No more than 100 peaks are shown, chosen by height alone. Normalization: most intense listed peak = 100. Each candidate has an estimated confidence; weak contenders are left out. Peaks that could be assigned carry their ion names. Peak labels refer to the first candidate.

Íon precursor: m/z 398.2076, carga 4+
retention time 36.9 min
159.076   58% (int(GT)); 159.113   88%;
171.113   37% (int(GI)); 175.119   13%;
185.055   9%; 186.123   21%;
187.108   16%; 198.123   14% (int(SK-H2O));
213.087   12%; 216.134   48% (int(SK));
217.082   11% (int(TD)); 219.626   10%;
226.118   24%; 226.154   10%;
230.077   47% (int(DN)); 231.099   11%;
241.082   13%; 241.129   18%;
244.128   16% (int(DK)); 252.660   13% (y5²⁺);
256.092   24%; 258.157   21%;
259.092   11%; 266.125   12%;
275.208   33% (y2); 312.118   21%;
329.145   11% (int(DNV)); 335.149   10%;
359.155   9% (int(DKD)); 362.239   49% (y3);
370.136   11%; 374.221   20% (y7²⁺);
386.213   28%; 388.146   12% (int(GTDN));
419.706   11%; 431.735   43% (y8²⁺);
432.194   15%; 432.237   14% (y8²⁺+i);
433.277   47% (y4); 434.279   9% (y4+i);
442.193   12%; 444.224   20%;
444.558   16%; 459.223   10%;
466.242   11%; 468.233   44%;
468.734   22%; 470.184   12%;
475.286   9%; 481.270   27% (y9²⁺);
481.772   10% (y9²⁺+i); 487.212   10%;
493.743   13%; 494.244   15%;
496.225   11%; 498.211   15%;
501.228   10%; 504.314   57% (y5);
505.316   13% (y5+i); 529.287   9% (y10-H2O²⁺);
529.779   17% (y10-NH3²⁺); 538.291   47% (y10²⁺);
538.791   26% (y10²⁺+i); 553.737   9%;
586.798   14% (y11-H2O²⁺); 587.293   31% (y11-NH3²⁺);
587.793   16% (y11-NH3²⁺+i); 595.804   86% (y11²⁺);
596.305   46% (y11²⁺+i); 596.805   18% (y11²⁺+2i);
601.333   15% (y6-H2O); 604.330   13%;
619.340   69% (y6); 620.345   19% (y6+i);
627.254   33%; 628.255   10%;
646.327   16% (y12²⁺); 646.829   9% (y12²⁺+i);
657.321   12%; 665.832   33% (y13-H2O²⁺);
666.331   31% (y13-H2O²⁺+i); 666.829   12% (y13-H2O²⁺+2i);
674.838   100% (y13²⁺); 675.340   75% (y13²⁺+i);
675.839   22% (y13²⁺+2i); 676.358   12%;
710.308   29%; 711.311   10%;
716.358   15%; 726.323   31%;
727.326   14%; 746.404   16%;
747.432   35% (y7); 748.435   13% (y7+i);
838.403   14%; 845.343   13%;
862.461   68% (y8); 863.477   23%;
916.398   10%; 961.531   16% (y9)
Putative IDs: {"AGIGTDNVDKDAASKK": "confident"}
Molecular formula: C65H112N20O26; Theoretical neutral mass: 1588.8057 Da; Explained intensity: 61%; Bonds covered: 12 of 15; Source protein: D-3-phosphoglycerate dehydrogenase (serA, Q5LN57); Residues the ladder does not order: A1-I3

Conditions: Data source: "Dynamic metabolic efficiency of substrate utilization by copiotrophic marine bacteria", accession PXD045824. Species in the dataset: Alteromonas macleodii and Ruegeria pomeroyi DSS-3. Recorded for this sample: strain: DSS-3; material: cells; medium: acetate. The protease used was trypsin. Acquisition instrument: Orbitrap Fusion.